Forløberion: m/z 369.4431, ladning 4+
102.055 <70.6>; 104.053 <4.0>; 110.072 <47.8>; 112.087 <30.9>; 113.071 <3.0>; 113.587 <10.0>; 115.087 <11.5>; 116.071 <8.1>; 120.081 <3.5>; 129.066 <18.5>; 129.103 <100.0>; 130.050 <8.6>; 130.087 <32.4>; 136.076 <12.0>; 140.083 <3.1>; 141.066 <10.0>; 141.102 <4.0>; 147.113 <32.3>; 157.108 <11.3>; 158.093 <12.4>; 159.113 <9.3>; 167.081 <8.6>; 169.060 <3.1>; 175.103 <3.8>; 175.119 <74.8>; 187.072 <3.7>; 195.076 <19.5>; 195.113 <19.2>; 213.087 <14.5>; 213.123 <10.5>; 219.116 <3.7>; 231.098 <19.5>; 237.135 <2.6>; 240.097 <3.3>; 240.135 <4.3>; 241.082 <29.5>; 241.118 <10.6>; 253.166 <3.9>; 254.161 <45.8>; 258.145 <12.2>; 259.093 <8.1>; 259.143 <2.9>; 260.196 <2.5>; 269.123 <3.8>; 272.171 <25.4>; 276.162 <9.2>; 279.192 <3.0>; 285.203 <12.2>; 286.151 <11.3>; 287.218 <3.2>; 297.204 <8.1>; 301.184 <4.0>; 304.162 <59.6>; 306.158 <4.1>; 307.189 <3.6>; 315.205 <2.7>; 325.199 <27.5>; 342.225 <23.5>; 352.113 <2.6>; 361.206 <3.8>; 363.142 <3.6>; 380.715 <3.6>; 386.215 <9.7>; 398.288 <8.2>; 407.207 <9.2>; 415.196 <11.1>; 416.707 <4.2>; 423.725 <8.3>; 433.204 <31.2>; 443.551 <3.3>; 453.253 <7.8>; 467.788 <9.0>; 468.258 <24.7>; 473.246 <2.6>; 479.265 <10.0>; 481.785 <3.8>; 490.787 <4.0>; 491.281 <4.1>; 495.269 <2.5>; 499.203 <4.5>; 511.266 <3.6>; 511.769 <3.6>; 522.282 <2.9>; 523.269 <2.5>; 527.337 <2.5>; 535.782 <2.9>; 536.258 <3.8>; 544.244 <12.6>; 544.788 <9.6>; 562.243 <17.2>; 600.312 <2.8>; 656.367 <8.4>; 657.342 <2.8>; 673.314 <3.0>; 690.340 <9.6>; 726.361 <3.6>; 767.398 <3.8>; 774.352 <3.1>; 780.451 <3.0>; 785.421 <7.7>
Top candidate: KEEELRKEEER
Reliability: very high, 99%
Could also be: none
Modifications: none
Molecular formula: C60H103N19O24
Backbone bonds with an ion: 8 of 10
Protein: Drebrin (DBN1, Q16643)
Protein positions: 186-196
Order taken from the database: K1-E2, E4-L5
Annotated peaks: immonium E at 102.055 | immonium R-NH3 at 112.087 | y1-H2O at 157.108 | y1-NH3 at 158.093 | y1 at 175.119 | b2-H2O at 240.135 | b2-NH3 at 241.118 | b2 at 258.145 | y2-H2O at 286.151 | y2 at 304.162 | b5-H2O(2+) at 306.158 | internal-LRK at 398.288 | y3-H2O at 415.196 | y6(2+) at 423.725 | y3 at 433.204 | b4-NH3 at 499.203 | y8-H2O(2+) at 535.782 | y8(2+) at 544.788 | y4 at 562.243 | y5-NH3 at 673.314 | y5 at 690.340 | b6-H2O at 767.398 | b6 at 785.421

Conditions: The material is from Homo sapiens. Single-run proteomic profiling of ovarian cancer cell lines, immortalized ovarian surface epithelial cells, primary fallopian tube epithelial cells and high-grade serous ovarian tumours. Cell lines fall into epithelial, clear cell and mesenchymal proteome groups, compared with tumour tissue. The sample: material: cell line; strain: OVCAR5. The proteins were cleaved with trypsin. The spectra were recorded with HCD fragmentation.